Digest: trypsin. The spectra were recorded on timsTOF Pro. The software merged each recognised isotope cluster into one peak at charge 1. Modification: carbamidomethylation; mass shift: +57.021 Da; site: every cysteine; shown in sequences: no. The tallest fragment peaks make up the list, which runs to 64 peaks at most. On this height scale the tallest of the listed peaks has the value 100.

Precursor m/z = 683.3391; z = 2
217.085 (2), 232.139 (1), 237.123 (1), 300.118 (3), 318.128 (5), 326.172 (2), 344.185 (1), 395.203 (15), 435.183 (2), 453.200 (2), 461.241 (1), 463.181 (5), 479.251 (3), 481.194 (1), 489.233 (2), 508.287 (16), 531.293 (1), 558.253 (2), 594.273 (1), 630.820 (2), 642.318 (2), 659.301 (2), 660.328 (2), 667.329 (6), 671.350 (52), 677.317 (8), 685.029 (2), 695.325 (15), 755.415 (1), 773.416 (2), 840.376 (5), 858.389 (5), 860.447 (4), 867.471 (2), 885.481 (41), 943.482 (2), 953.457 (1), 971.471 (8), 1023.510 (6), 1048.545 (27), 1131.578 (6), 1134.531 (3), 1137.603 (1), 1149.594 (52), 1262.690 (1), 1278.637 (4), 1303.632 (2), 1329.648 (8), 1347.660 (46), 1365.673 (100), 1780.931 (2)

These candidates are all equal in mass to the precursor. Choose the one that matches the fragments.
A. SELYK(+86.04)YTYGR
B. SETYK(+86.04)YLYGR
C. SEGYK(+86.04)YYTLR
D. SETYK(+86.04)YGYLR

Final answer: B, SETYK(+86.04)YLYGR.

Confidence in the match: 0.90
Matched peaks: 232.139 is y2, 395.203 is y3, 508.287 is y4, 671.350 is y5, 885.481 is y6, 1048.545 is y7, 1149.594 is y8, 1278.637 is y9, 318.128 is b3, 481.194 is b4, 695.325 is b5, 858.389 is b6, 971.471 is b7, 1134.531 is b8, 1131.578 is y8-18, 630.820 is y9-18^2+, 300.118 is b3-18, 463.181 is b4-18, 677.317 is b5-18, 840.376 is b6-18, 953.457 is b7-18, 453.200 is a4, 667.329 is a5, 943.482 is a7, 1365.673 is precursor, 461.241 is internal TYK(+86.04)-18, 479.251 is internal TYK(+86.04), 642.318 is internal TYK(+86.04)Y